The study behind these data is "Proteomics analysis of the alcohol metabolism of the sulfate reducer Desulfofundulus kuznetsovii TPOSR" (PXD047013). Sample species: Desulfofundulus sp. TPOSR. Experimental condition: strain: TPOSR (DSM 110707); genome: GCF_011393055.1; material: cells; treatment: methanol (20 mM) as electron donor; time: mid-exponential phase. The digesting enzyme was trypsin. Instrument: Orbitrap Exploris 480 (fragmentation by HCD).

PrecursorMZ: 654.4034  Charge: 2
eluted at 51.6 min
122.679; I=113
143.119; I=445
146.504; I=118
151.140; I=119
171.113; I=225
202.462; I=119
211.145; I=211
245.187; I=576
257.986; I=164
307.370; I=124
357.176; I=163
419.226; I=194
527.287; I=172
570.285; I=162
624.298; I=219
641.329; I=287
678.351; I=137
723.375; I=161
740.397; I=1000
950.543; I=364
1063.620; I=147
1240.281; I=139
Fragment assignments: 245.19: y2, 171.11: b2, 357.18: b4, 527.29: b6, 641.33: b7, 740.40: b8, 950.54: b10, 1063.62: b11, 624.30: b7-NH3, 723.38: b8-NH3, 143.12: a2, 211.15: internal-PL
What it could be:
#1 AVADAVNVPLIIL: 99%
PTMs: none
Molecular formula: C61H106N14O17
Mass error: +4.7 ppm
Explained intensity: 74%
Bonds covered: 7 of 12
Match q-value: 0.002
Protein match: CO-methylating acetyl-CoA synthase corrinoid iron-sulfur protein small subunit /acetyl-CoA decarbonylase/synthase delta subunit (SAMN02745219_00977, A0A1M6DMW6)
Location: 116-128
Observed mass: 1306.792 Da
Termini: one end was not made by the enzyme
Order not shown by the fragments: A1-V2, A3-D4, A5-V6, P9-L10